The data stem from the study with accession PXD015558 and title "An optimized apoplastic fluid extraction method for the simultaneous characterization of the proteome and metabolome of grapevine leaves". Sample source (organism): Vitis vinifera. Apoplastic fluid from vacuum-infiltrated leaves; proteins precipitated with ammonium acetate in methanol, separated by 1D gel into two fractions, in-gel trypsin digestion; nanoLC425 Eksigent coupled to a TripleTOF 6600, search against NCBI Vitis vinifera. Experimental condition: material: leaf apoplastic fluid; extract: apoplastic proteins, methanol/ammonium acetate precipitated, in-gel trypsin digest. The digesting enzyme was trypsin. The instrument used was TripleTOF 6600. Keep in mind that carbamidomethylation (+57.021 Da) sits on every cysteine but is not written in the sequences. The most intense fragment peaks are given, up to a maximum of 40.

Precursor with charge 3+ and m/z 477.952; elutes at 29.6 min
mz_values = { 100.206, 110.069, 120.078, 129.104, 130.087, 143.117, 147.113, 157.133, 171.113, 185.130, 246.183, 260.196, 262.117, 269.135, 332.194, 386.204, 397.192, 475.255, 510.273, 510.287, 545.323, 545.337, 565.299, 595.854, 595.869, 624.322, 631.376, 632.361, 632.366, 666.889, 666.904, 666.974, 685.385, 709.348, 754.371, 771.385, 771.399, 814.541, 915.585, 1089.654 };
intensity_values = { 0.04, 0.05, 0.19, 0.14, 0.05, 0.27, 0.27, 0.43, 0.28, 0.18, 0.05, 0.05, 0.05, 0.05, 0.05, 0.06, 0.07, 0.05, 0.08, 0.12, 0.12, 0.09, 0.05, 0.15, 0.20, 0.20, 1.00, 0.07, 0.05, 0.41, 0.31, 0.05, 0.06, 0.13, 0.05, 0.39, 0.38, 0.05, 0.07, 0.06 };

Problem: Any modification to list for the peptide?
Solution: No, none.

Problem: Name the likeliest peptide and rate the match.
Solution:
  VAATSSTAKLELLK, probability 99%

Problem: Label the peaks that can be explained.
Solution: 147.113 = y1 | 260.196 = y2 | 814.541 = y7 | 915.585 = y8 | 1089.654 = y10 | 545.323 = y10++ | 595.854 = y11++ | 631.376 = y12++ | 666.889 = y13++ | 171.113 = b2 | 129.104 = y1-H2O | 130.087 = y1-NH3 | 143.117 = a2